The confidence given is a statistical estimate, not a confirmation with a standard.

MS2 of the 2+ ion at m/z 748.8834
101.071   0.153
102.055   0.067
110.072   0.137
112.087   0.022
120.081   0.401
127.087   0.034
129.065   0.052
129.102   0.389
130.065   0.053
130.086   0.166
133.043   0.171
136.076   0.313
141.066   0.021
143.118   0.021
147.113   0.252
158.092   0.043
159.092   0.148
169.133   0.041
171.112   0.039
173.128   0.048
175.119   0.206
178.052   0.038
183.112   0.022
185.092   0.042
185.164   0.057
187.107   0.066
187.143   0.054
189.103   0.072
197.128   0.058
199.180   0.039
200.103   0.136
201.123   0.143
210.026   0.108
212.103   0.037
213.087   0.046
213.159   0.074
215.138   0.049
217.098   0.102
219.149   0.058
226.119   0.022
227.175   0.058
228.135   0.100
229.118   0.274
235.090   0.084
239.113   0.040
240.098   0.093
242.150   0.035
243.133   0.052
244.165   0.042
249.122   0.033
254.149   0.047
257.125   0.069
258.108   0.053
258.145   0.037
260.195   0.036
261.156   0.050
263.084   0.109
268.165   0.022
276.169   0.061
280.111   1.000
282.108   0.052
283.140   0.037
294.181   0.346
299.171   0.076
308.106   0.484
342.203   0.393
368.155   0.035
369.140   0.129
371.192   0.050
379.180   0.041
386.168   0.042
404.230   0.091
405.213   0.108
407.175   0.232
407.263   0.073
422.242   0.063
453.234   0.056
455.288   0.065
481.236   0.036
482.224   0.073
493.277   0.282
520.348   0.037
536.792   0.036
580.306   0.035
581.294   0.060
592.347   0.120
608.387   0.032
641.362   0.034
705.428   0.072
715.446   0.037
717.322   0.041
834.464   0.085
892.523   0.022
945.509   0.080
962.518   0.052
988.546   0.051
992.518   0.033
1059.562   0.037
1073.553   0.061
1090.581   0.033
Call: C[+57.0215]FVQQELVAQFK (0.99)
Modified residues: carbamidomethylation on C1; Molecular formula: C68H105N17O19S; Calculated mass: 1495.7493 Da; Share of listed intensity explained: 62%; Bond coverage: 10 of 11; From protein: Protein FAM187B (FAM187B, Q17R55); Protein's organism: Homo sapiens; Order not shown by the fragments: C1-F2
Explained peaks: imm Q at 101.071 | imm E at 102.055 | imm F at 120.081 | y(1)-18 at 129.102 | y(1)-17 at 130.086 | a(1) at 133.043 | int VA-28 at 143.118 | y(1) at 147.113 | int VA at 171.112 | int LV-28 at 185.164 | int AQ at 200.103 | int LV at 213.159 | int EL-28 at 215.138 | int VQ at 228.135 | int QE-18 at 240.098 | int EL at 243.133 | int QQ at 257.125 | int QE at 258.108 | y(2)-18 at 276.169 | a(2) at 280.111 | y(2) at 294.181 | int VAQ at 299.171 | b(2) at 308.106 | int ELV at 342.203 | int QQE-18 at 368.155 | int QEL at 371.192 | a(3) at 379.180 | int QQE at 386.168 | y(3)-18 at 404.230 | y(3)-17 at 405.213 | b(3) at 407.175 | y(3) at 422.242 | y(4) at 493.277 | y(9)-18^2 at 536.792 | y(5) at 592.347 | y(6) at 705.428 | y(7) at 834.464 | y(8)-17 at 945.509 | y(8) at 962.518 | y(9)-17 at 1073.553 | y(9) at 1090.581

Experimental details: The sample originates from Homo sapiens. Conditions of this sample: material: ejaculated spermatozoa. The peptides result from digestion with trypsin. Dissociation method: HCD.